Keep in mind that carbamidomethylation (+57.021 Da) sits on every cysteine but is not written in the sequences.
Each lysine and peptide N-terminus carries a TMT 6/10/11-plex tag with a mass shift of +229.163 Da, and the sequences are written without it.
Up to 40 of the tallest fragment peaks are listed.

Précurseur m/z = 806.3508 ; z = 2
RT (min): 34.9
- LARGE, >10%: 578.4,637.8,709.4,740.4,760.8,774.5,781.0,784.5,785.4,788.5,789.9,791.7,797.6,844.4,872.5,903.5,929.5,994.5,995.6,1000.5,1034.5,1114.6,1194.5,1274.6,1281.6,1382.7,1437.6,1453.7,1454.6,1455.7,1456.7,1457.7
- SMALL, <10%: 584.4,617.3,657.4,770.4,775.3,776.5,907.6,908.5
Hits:
1. TSCMYGANCYR, probability 99%
Mods: only the fixed ones
Matched intensity: 38%
Backbone bonds with an ion: 10 of 10
Source protein: Aprataxin and PNK-like factor (APLF, Q8IW19)
Protein's organism: Homo sapiens
Precursor neutral mass: 1610.687 Da
Fragment matches:
ion	m/z
b3	578.4
b4	709.4
y6	740.4
prec-H2O 2+	797.6
a5	844.4
b5	872.5
y7	903.5
b6	929.5
b7	1000.5
y8	1034.5
b8	1114.6
y9	1194.5
b9	1274.6
y10	1281.6
b10	1437.6

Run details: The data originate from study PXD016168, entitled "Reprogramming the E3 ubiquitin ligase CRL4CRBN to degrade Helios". Sampled organism(s): Homo sapiens. Cleavage enzyme: trypsin. Acquisition details: instrument Orbitrap Fusion Lumos, fragmentation CID. Low-resolution MS/MS; allow 0.5 m/z on fragment masses.